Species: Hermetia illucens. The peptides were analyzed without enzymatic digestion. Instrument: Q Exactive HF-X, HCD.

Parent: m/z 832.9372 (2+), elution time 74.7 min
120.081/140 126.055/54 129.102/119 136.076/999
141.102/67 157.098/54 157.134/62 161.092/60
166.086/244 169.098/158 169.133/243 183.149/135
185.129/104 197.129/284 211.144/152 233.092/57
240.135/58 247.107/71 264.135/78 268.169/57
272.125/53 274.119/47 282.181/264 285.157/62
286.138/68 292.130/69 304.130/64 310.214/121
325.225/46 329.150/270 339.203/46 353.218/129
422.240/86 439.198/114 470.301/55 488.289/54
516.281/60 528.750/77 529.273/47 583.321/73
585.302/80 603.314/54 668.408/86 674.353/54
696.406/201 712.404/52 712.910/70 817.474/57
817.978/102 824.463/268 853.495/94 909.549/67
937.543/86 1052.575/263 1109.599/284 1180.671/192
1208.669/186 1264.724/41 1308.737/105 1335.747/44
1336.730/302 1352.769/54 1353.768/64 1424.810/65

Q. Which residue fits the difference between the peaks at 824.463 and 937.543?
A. gap=113.080; residue=leucine or isoleucine (L/I); residue mass=113.084

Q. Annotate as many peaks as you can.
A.
166.086 y1
329.150 y2
583.321 b5
696.406 b6
824.463 b7
937.543 b8
1052.575 b9
1109.599 b10
1208.669 b11
1336.730 b12
439.198 y3-18
668.408 a6
909.549 a8
1180.671 a11
1308.737 a12
129.102 GV-28 internal
157.098 GV internal
264.135 QY-28 internal
272.125 DGV internal
285.157 GVQ internal
286.138 LDG internal
292.130 QY internal
120.081 Imm-F
136.076 Imm-Y

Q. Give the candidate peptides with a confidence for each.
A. [Gln->pyro-Glu]-QRITTIQLDGVQYF
How sure: 0.99

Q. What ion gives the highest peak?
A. Ion: Imm-Y. m/z: 136.076. Corresponds to the immonium ion of tyrosine.

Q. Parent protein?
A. C-type lectin domain-containing protein (HERILL_LOCUS11183, A0A7R8UWZ1), residues 19 to 32.

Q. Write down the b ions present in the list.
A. b5, b6, b7, b8, b9, b10, b11 and b12.